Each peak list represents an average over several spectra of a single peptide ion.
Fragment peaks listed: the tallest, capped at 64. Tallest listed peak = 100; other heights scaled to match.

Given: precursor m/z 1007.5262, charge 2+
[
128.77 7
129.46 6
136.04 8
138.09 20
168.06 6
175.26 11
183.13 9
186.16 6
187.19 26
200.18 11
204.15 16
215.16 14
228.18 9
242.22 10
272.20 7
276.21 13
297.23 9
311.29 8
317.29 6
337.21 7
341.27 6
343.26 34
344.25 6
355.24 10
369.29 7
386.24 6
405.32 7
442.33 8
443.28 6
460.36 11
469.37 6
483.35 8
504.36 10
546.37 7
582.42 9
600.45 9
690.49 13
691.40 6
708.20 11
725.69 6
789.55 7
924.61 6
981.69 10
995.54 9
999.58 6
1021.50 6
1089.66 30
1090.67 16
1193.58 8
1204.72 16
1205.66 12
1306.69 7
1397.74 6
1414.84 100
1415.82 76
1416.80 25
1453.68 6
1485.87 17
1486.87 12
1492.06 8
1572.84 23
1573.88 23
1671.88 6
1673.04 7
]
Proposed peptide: TIQVSAPIDGNEVSVVETR [very high, 99%]
Mods: none
Formula: C85H144N24O32
Matched intensity: 63%
Stretches of unproven order: T1-I2, P7-I8, G10-E12, S14-V15
Fragment annotation: [(1414.84, "y13"), (1415.82, "y13 isotope"), (343.26, "b3"), (1089.66, "y10"), (187.19, "a2"), (1573.88, "y15 isotope"), (1572.84, "y15"), (1485.87, "y14"), (1204.72, "y11"), (1090.67, "y10 isotope"), (215.16, "b2"), (276.21, "y2"), (690.49, "y6"), (1205.66, "y11 isotope"), (1486.87, "y14 isotope"), (175.26, "y1"), (708.20, "y13++"), (504.36, "y4"), (582.42, "b6-H2O"), (600.45, "b6"), (442.33, "b4"), (405.32, "y3"), (789.55, "y7"), (1306.69, "b13-H2O"), (1673.04, "y16 isotope"), (1397.74, "y13-NH3"), (691.40, "y6 isotope"), (1671.88, "y16")]

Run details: Source species: Zea mays. Fragmentation mode: HCD. Low-resolution MS/MS; allow 0.5 m/z on fragment masses.